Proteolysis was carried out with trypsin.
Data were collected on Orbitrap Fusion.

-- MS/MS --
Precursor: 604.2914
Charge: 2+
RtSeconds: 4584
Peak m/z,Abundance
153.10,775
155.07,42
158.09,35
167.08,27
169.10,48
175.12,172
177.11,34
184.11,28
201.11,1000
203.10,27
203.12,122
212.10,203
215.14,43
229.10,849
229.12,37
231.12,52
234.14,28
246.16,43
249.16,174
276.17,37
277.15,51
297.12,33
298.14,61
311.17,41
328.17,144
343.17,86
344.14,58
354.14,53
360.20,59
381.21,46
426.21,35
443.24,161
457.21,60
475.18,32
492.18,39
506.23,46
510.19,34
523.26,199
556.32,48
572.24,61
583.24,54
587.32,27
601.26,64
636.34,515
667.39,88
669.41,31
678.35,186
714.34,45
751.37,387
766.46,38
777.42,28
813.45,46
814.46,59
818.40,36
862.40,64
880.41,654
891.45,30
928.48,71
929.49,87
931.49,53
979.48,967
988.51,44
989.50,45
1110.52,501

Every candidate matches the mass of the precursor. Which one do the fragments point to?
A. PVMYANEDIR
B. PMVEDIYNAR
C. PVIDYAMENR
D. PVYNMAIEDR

Chosen: B (PMVEDIYNAR).

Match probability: 0.99
Fragment ions: 175.12 (y1), 246.16 (y2), 360.20 (y3), 523.26 (y4), 636.34 (y5), 751.37 (y6), 880.41 (y7), 979.48 (y8), 1110.52 (y9), 229.10 (b2), 328.17 (b3), 457.21 (b4), 572.24 (b5), 158.09 (y1-NH3), 343.17 (y3-NH3), 506.23 (y4-NH3), 862.40 (y7-H2O), 201.11 (a2), 203.12 (int(MV-CO)), 229.12 (int(VE)), 231.12 (int(MV)), 249.16 (int(IY-CO)), 277.15 (int(IY)), 344.14 (int(VED))